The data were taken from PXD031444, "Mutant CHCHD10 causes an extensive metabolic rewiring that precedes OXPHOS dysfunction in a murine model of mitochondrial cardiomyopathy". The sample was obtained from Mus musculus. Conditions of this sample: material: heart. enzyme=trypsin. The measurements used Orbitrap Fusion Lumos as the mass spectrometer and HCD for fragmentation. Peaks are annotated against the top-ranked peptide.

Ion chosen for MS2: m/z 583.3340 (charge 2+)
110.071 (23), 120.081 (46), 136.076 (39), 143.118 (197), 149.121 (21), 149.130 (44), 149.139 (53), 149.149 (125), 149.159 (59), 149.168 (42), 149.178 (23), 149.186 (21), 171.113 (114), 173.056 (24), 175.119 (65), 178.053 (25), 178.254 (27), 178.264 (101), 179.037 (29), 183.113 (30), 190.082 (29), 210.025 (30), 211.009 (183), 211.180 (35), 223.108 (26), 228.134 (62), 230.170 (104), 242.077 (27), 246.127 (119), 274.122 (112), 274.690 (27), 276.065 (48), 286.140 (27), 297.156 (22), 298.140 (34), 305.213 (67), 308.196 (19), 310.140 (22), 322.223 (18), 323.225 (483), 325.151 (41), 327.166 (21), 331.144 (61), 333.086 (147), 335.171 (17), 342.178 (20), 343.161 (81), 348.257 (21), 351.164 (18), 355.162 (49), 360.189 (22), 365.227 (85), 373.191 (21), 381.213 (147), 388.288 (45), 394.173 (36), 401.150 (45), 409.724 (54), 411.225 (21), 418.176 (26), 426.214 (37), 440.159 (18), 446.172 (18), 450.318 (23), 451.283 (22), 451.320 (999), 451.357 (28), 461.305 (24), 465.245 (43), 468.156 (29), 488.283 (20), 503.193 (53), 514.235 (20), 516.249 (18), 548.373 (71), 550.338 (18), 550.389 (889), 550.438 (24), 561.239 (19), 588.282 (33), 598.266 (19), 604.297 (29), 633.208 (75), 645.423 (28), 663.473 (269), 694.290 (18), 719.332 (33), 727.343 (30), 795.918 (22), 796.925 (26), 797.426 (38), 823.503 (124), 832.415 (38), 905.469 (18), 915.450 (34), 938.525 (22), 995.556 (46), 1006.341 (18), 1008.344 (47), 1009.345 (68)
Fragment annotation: 451.320 (y1) | 550.389 (y2) | 663.473 (y3) | 823.503 (y4) | 938.525 (y5) | 995.556 (y6) | 171.113 (b2) | 228.134 (b3) | 343.161 (b4) | 503.193 (b5) | 325.151 (b4-H2O) | 598.266 (b6-H2O) | 143.118 (a2) | 173.056 (internal GD) | 246.127 (internal C(cam)L-CO) | 274.122 (internal C(cam)L) | 276.065 (internal DC(cam)) | 286.140 (internal LGD) | 333.086 (internal GDC(cam)) | 373.191 (internal C(cam)LV) | 446.172 (internal LGDC(cam)) | 305.213 (tag ion)
Best hit: GLGDC(cam)LVK(tmtpro)
How sure: almost certain, 99%
Modified residues: carbamidomethylation on C5 and a TMTpro tag on K8
Measured neutral mass: 1164.653 Da
Residues whose order the peaks leave open: G1-L2